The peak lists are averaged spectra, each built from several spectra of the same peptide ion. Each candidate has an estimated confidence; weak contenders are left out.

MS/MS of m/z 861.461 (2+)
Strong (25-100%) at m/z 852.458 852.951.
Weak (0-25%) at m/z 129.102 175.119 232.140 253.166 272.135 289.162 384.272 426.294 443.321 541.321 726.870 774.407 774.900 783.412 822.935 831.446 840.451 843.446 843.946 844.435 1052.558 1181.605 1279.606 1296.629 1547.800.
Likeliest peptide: IRRDELHAQLSNNR (probable, 90%)
Modifications: none; Molecular formula: C70H120N28O23; Matched intensity: 68%; Backbone bonds with an ion: 6 of 13; Protein: Chromosome partition protein MukB (mukB, P22523); Protein positions: 1059-1072; Taxon: Escherichia coli; Order not shown by the fragments: I1-R2, L6-N12
Ions assigned: 175.12 is y1; 253.17 is b2-17; 272.14 is y2-17; 289.16 is y2; 426.29 is b3; 541.32 is b4; 726.87 is y12(2+); 774.41 is b13(2+); 774.90 is b13(2+)+i; 852.46 is p-18(2+); 852.95 is p-17(2+); 1052.56 is y9; 1181.61 is y10; 1279.61 is y11-17; 1296.63 is y11; 1547.80 is b13

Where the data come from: Organism of origin: Escherichia coli. Fragmentation method: HCD.